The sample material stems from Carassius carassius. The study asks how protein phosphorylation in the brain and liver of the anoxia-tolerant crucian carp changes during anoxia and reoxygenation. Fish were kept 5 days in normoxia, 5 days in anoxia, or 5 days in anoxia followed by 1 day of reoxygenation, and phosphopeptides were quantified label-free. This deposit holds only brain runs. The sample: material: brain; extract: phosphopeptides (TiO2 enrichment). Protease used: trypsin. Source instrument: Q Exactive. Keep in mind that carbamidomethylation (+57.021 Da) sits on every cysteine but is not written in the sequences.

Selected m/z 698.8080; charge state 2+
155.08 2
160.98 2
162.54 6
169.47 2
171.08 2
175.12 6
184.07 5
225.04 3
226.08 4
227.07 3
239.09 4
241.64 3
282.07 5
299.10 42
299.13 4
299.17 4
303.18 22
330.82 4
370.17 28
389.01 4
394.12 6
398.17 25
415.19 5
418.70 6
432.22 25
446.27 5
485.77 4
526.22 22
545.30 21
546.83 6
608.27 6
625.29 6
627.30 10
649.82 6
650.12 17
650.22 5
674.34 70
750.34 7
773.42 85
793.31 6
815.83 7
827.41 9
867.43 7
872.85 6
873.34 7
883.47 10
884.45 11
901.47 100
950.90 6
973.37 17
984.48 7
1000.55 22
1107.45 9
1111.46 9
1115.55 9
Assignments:
y7	901.47
y6	773.42
y5	674.34
b3-H3PO4	299.10
y3	432.22
b4-H3PO4	398.17
b5-H3PO4	526.22
y2	303.18
y4	545.30
y7-NH3	884.45
y7-H2O	883.47
y9	1115.55
b8-H3PO4	867.43
y1	175.12
p-H3PO4^2	649.82
b6-H3PO4	625.29
b2-H3PO4	184.07
y3-NH3	415.19
Top hit: NS[+79.9663]DVQVEIEQR - confident
PTMs: phosphorylation on S2
Molecular formula: C53H90N17O25P
Calculated monoisotopic mass: 1395.6031 Da
Mass error: -1.2 ppm
Matched intensity: 65%
Backbone bonds with an ion: 8 of 10
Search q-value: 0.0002
Observed mass: 1395.601 Da
Residues whose order the peaks leave open: N1-S2, D3-V4